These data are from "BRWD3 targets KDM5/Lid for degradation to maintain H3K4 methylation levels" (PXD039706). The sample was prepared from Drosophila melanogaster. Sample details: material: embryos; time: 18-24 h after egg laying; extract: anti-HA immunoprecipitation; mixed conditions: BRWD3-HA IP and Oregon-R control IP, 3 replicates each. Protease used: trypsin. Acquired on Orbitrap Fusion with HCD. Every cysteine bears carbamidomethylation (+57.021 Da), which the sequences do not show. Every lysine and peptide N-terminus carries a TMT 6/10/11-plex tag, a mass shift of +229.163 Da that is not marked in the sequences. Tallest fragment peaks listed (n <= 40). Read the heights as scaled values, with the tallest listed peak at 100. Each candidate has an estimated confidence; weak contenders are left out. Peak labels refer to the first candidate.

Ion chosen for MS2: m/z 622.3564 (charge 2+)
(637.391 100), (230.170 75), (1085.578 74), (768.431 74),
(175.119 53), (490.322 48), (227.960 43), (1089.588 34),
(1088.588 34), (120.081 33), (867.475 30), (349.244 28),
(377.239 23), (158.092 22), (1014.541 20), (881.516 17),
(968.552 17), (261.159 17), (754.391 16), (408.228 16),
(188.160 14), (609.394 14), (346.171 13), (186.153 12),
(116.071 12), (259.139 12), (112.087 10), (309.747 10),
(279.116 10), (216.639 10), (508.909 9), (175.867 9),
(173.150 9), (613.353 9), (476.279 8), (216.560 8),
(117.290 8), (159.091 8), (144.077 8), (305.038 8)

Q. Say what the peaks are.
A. 112.087 -> immonium R-NH3; 120.081 -> immonium F; 158.092 -> y(1)-NH3; 175.119 -> y(1); 230.170 -> tag ion; 259.139 -> y(2)-NH3; 261.159 -> int LF; 279.116 -> int FM; 346.171 -> y(3)-NH3; 349.244 -> a(1); 377.239 -> b(1); 476.279 -> y(4); 490.322 -> b(2); 609.394 -> a(3); 613.353 -> precursor-H2O++; 637.391 -> b(3); 754.391 -> y(6); 768.431 -> b(4); 867.475 -> y(7); 881.516 -> b(5); 968.552 -> b(6)

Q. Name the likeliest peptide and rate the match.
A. {"FLFMLSTR": "very strong, 99%"}